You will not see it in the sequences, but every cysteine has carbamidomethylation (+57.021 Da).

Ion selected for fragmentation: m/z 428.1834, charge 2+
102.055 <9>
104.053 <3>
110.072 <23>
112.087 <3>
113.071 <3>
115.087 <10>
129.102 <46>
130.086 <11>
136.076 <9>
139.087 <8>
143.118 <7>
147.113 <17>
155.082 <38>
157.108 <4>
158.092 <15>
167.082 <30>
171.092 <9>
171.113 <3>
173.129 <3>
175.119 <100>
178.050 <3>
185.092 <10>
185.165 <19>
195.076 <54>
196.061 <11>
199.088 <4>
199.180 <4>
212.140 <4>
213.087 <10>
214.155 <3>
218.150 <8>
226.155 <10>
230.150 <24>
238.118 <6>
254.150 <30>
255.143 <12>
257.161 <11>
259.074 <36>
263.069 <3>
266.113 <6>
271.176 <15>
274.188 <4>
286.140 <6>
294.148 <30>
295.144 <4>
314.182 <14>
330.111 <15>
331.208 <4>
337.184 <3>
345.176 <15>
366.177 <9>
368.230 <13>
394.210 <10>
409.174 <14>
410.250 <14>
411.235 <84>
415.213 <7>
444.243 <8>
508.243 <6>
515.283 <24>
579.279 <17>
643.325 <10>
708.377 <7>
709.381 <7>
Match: EM[Oxidation]AVDM[Oxidation]K
Confidence in the match: high
Other contenders: none found
Modifications: oxidation on M2 and oxidation on M6
Formula: C33H58N8O14S2
Calculated mass: 854.3514 Da
Precursor error: +1.0 ppm
Matched intensity: 30%
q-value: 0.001
Species: Neurospora crassa
Measured neutral mass: 854.352 Da
Residues the ladder does not order: E1-M2
What each peak is: 147.113: y1 +K, 294.148: y2 +M[Oxidation], 409.174: y3 +D, 508.243: y4 +V, 579.279: y5 +A, 129.102: y1-H2O, 130.086: y1-NH3, 230.150: y2-CH4SO, 345.176: y3-CH4SO, 444.243: y4-CH4SO, 515.283: y5-CH4SO, 213.087: b2-CH4SO, 259.074: b2-H2O, 330.111: b3-H2O, 102.055: a1, 104.053: imm M

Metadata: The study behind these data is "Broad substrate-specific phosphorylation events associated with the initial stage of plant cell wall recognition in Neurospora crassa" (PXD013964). The sample derives from Neurospora crassa. Sample conditions: strain: FGSC 2489; genotype: wild type; medium: Vogel's salts, pre-grown on 2% sucrose; treatment: glucomannodextrins; dose: 2 mM; time: 2 minute. The digestion used trypsin. Acquired on Q Exactive.